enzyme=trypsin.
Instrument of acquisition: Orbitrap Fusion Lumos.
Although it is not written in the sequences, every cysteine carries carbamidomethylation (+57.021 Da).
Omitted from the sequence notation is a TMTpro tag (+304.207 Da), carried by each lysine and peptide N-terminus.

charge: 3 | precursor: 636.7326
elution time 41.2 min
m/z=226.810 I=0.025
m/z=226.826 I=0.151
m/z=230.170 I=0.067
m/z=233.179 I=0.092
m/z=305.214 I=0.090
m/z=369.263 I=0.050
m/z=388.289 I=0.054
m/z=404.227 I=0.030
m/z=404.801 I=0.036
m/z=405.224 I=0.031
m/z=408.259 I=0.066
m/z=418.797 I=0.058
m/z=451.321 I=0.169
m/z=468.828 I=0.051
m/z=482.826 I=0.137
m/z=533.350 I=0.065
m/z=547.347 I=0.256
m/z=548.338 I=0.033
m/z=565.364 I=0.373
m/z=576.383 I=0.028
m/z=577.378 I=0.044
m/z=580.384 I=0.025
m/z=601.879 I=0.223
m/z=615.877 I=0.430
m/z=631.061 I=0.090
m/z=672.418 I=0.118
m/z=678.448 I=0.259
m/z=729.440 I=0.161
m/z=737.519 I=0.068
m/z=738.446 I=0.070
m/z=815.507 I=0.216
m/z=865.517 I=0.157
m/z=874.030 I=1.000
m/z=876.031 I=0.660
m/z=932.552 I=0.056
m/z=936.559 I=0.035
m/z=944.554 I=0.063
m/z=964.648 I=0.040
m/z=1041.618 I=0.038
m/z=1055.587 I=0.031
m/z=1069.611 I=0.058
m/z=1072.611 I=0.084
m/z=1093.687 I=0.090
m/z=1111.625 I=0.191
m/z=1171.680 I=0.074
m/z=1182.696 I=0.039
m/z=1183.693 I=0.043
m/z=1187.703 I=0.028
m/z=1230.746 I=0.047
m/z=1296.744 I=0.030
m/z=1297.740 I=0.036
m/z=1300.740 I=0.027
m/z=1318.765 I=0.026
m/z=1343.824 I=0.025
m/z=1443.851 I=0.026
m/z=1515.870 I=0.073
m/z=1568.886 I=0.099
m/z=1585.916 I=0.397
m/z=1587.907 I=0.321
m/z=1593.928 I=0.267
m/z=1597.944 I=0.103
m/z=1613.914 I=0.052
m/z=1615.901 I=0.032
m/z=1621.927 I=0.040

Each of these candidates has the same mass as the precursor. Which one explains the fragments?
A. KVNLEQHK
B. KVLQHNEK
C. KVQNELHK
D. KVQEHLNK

D = KVQEHLNK. The matched b and y ions number 7 for A, 7 for B, 10 for C and 20 for D.

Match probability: 0.99
Annotation: 305.214 = intact tag, 369.263 = b(1)++, 408.259 = y(4)++, 418.797 = b(2)++, 451.321 = y(1)+, 482.826 = b(3)++, 547.347 = b(4)++, 548.338 = y(2)-NH3+, 565.364 = y(2)+, 615.877 = b(5)++, 631.061 = parent-NH3+++, 672.418 = b(6)++, 678.448 = y(3)+, 729.440 = b(7)++, 737.519 = b(1)+, 815.507 = y(4)+, 944.554 = y(5)+, 964.648 = b(3)+, 1055.587 = y(6)-NH3+, 1072.611 = y(6)+, 1093.687 = b(4)+, 1171.680 = y(7)+, 1230.746 = b(5)+, 1343.824 = b(6)+